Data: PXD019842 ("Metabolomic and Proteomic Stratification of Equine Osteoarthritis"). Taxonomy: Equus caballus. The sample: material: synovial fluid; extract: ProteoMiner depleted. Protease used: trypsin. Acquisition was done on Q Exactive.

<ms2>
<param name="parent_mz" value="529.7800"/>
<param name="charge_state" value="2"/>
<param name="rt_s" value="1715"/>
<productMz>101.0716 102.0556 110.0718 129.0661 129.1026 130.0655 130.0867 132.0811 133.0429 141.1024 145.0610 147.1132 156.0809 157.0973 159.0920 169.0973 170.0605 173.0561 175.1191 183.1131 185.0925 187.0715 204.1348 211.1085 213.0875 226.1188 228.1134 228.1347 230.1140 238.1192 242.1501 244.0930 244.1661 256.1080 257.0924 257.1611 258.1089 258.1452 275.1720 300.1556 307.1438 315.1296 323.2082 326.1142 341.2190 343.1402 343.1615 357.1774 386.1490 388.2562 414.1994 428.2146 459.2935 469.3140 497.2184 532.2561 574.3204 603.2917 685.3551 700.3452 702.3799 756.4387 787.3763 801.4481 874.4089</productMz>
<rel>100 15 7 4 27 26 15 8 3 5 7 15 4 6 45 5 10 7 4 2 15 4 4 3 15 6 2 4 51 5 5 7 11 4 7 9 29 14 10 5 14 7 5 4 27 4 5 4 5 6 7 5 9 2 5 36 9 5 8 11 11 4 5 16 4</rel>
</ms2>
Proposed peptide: (cam)-AEVQDALQK
Est. probability: 0.80
Other possibilities: AE(cam)VQDALQK [0.05]
From protein: C4a anaphylatoxin (LOC100059239, A0A9L0R7H5)
Protein's organism: Equus caballus
Precursor neutral mass: 1057.545 Da
Labelled peaks (top candidate):
101.07 → a1
102.06 → immonium E
129.07 → b1
129.10 → y1-18
130.09 → y1-17
147.11 → y1
187.07 → int. DA
228.13 → int. VQ
230.11 → a2
242.15 → int. LQ
244.09 → int. QD
257.16 → y2-18
258.11 → b2
258.15 → y2-17
275.17 → y2
300.16 → int. DAL
315.13 → int. QDA
343.16 → int. VQD
357.18 → b3
388.26 → y3
414.20 → int. VQDA
428.21 → int. QDAL
459.29 → y4
574.32 → y5
685.36 → y6-17
702.38 → y6
801.45 → y7